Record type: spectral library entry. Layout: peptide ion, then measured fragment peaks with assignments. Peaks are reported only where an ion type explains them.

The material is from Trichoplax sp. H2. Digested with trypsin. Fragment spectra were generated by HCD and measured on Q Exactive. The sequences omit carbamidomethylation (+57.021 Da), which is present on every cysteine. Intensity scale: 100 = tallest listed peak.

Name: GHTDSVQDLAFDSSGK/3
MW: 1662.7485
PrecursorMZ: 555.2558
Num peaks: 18
84.04 20 immonium Q-NH3
84.08 22 immonium K-NH3
86.10 100 immonium L/I
88.04 4 immonium D
101.07 18 immonium Q
110.07 3 immonium H
120.08 82 immonium F
129.10 26 y1-H2O
130.09 6 y1-NH3
147.11 13 y1
204.13 6 y2
378.20 14 y4
493.23 4 y5
579.25 14 b6-H2O
597.26 7 b6
640.29 14 y6
711.33 15 y7
840.36 6 b8
Certainty: 0.99

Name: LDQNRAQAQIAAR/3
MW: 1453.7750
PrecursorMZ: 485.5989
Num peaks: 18
101.07 31 immonium Q
112.09 4 immonium R-NH3
158.09 5 y1-NH3
175.12 48 y1
200.10 14 AQ internal
201.12 41 a2
229.12 26 b2
246.15 14 y2
300.17 5 y3-NH3
317.19 37 y3
430.28 44 y4
549.81 23 y10^2
558.33 20 y5
613.84 100 y11^2
629.37 27 y6
662.84 17 y12-NH3^2
671.35 89 y12^2
897.45 4 b8
Certainty: 0.99